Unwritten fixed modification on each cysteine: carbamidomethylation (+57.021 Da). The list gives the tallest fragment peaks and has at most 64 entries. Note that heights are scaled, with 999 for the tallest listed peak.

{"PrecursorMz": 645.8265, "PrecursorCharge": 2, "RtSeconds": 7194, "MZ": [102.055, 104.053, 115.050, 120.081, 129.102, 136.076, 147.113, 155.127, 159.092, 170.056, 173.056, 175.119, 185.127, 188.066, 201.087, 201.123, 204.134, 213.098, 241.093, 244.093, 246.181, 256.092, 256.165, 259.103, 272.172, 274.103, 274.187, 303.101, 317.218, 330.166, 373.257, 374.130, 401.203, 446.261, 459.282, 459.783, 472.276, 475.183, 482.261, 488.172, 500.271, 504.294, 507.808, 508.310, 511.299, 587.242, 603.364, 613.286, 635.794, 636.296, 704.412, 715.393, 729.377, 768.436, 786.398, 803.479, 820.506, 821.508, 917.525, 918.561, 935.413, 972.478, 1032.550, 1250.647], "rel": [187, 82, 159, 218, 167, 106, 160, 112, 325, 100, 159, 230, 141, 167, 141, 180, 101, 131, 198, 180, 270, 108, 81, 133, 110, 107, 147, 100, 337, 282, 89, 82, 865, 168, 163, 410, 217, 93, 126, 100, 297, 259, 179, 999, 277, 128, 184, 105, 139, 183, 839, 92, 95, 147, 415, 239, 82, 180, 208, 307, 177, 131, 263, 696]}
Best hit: (carb)-GSADNVTVMVVR, confident
Modifications: carbamylation on the N-terminus | Molecular formula: C52H91N17O19S | Matched intensity: 26% | Backbone bonds with an ion: 10 of 11 | Species: Homo sapiens
Peak annotations: y1 = 175.119, y2 = 274.187, y3 = 373.257, y4 = 504.294, y5 = 603.364, y6 = 704.412, y7 = 803.479, y8 = 917.525, y9 = 1032.550, b2 = 188.066, b3 = 259.103, b4 = 374.130, b5 = 488.172, b6 = 587.242, b2-H2O = 170.056, b3-H2O = 241.093, int SAD-H2O = 256.092, int SAD = 274.103, Imm-M = 104.053

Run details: This one is from Homo sapiens. Sample details: material: cells; strain: 143B.TK- and its rho0 derivative (mixed); method: SILAC labelling, Q Exactive; silac mix: rho0 cells versus parental 143B.TK- cells. Protease: trypsin. Precursor fragmentation: HCD.